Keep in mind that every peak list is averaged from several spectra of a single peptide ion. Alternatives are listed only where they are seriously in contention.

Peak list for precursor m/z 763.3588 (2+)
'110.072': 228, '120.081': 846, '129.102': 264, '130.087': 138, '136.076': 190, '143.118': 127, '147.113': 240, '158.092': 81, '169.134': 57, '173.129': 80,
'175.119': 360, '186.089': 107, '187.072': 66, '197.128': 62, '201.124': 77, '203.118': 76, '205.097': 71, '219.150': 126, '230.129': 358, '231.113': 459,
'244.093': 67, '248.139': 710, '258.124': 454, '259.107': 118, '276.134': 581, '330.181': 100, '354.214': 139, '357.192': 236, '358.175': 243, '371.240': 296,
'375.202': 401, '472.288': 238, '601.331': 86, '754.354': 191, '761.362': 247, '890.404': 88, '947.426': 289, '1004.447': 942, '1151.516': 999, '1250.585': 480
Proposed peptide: QFVFGGEC[Carbamidomethyl]ETPVR
Chance of being right: 0.99
Molecular formula: C67H100N18O21S
Intensity explained: 76%
Backbone bonds with an ion: 10 of 12
Taxon: Escherichia coli
Order taken from the database: Q1-F2, P11-V12
Annotated peaks: 175.119 is y1 | 371.240 is y3 | 472.288 is y4 | 601.331 is y5 | 761.362 is y6 | 890.404 is y7 | 947.426 is y8 | 1004.447 is y9 | 1151.516 is y10 | 1250.585 is y11 | 276.134 is b2 | 375.202 is b3 | 158.092 is y1-NH3 | 354.214 is y3-NH3 | 258.124 is b2-H2O | 259.107 is b2-NH3 | 357.192 is b3-H2O | 358.175 is b3-NH3 | 248.139 is a2 | 754.354 is precursor-H2O++ | 169.134 is PV-CO internal | 187.072 is GE internal | 197.128 is PV internal | 205.097 is FG internal | 244.093 is GGE internal | 120.081 is immonium F

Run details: Sample: Escherichia coli. The peptide ions were fragmented by HCD.